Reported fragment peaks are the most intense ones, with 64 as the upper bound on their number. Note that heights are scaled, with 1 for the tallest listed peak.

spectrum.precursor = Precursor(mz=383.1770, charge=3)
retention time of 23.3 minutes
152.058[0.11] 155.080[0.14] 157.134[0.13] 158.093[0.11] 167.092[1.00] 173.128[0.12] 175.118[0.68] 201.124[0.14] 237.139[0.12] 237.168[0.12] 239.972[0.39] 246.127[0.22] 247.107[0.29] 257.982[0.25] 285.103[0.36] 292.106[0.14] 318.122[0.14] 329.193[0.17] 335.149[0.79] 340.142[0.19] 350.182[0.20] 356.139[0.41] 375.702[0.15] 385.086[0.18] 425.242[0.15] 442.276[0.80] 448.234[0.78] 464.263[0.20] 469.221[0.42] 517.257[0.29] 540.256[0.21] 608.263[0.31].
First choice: M(ox)HALAC(cam)IC(cam)R 98%
Mods: oxidation on M1, carbamidomethylation on C6 and carbamidomethylation on C8
Formula: C45H78N16O13S3
Calculated monoisotopic mass: 1146.5096 Da
Cleavages seen: 7 of 8
Observed mass: 1146.509 Da
Peak labels: y1-NH3 158.093 | y1 175.118 | b2 285.103 | y2-NH3 318.122 | y2 335.149 | b3 356.139 | y3 448.234 | b4 469.221 | b5 540.256 | y4 608.263

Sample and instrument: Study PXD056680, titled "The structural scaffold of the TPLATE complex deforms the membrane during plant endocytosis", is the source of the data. Sample origin: Arabidopsis thaliana. Protein digestion was performed with trypsin.